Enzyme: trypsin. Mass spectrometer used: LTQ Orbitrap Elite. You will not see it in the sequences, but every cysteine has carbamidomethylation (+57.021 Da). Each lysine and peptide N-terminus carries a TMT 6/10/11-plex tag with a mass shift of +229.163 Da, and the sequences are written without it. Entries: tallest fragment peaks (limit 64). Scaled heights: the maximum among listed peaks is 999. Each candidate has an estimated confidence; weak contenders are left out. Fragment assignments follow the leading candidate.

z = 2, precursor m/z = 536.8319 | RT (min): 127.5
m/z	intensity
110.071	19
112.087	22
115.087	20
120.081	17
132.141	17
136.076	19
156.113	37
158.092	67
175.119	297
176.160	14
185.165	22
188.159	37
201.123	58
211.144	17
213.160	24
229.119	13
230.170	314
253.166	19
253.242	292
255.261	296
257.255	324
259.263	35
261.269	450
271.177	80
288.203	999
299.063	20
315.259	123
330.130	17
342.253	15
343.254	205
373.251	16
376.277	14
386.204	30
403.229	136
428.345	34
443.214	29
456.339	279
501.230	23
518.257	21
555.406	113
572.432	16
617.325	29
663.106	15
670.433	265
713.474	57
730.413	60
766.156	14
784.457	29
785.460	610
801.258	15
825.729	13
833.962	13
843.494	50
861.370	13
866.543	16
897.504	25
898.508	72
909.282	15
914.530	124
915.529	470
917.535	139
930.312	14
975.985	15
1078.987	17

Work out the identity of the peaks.
175.119 → y1 +R
288.203 → y2 +L
403.229 → y3 +D
518.257 → y4 +D
617.325 → y5 +V
730.413 → y6 +L
343.254 → b1 +L
456.339 → b2 +L
555.406 → b3 +V
670.433 → b4 +D
785.460 → b5 +D
158.092 → y1-NH3
271.177 → y2-NH3
386.204 → y3-NH3
501.230 → y4-NH3
315.259 → a1
428.345 → a2
185.165 → int LV-CO
201.123 → int DL-CO
213.160 → int LV
229.119 → int DL
330.130 → int VDD
443.214 → int LVDD
112.087 → imm(R-NH3)
230.170 → whole tag

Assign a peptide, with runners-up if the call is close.
LLVDDLR [firm, 98%]

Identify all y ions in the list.
y1, y2, y3, y4, y5 and y6.